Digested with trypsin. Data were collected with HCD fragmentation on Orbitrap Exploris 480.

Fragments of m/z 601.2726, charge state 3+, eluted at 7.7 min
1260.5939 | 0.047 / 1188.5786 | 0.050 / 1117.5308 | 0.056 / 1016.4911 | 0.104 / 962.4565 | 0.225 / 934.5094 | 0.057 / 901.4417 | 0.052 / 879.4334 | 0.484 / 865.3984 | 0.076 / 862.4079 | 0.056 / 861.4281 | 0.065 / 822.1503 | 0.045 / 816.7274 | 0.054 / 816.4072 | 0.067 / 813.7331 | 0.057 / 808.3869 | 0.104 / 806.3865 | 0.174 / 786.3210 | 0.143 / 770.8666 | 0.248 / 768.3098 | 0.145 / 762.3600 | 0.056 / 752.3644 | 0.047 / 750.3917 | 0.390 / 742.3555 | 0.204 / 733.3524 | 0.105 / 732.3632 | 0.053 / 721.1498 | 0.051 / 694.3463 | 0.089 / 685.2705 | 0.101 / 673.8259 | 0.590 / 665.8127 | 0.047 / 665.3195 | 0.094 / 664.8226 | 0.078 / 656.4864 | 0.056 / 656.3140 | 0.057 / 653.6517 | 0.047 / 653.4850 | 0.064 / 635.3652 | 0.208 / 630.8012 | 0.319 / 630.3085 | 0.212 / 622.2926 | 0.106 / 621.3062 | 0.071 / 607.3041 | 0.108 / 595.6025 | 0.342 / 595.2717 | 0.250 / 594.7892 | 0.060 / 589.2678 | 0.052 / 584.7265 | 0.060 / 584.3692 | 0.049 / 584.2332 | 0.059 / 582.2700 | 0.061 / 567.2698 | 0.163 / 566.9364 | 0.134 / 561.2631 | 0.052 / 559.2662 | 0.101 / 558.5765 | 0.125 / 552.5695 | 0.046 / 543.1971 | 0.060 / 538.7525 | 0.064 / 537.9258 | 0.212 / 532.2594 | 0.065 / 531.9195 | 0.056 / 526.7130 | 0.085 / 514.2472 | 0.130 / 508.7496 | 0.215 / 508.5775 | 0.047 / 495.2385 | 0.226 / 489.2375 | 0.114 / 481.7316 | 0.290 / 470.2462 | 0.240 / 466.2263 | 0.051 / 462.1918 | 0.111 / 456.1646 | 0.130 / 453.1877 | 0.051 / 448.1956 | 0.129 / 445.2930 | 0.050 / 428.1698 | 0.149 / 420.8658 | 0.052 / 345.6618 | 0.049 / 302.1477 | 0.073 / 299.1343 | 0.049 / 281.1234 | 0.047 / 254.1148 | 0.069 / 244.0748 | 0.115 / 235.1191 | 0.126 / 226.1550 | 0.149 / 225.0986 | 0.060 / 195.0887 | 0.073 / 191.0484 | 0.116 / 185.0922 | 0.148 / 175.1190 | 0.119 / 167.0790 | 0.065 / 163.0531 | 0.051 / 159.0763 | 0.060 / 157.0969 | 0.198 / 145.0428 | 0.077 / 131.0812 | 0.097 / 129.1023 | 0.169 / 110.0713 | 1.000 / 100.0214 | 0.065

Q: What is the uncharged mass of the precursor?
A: First m/z − 1.00728, then × 3: 1800.796 Da.

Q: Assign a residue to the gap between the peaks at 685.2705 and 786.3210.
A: The residue matching the gap of 101.0505 is threonine (T), residue mass 101.0477.

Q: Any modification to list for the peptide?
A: Modifications to report: none.

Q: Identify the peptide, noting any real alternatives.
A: CSAGHSAATHEDFNRAK
How sure: 99%
Also possible: -

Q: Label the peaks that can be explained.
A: y5 (635.3652), y6 (750.3917), y7 (879.4334), y8 (1016.4911), y8^2+ (508.7496), y9 (1117.5308), y9^2+ (559.2662), y10 (1188.5786), y10^2+ (594.7892), y11^2+ (630.3085), y12^2+ (673.8259), y13^2+ (742.3555), y14^2+ (770.8666), y14^3+ (514.2472), y15^2+ (806.3865), y15^3+ (537.9258), y16^3+ (566.9364), b2 (191.0484), b5 (456.1646), b6 (543.1971), b8 (685.2705), b9 (786.3210), b10^2+ (462.1918), b11^2+ (526.7130), b12^2+ (584.2332), y1-18 (129.1023), y6-17 (733.3524), y7-18 (861.4281), y7-17 (862.4079), y11-18^2+ (621.3062), y12-18^2+ (664.8226), y12-17^2+ (665.3195), y14-17^2+ (762.3600), b3-18 (244.0748), b9-18 (768.3098), b10-18^2+ (453.1877), a2 (163.0531), a5 (428.1698), precursor-18^3+ (595.2717), precursor-17^3+ (595.6025), int(SA-28) (131.0812), int(SA) (159.0763), int(GH) (195.0887), int(HS) (225.0986), imm(H) (110.0713), y16^3+ iso1 (567.2698)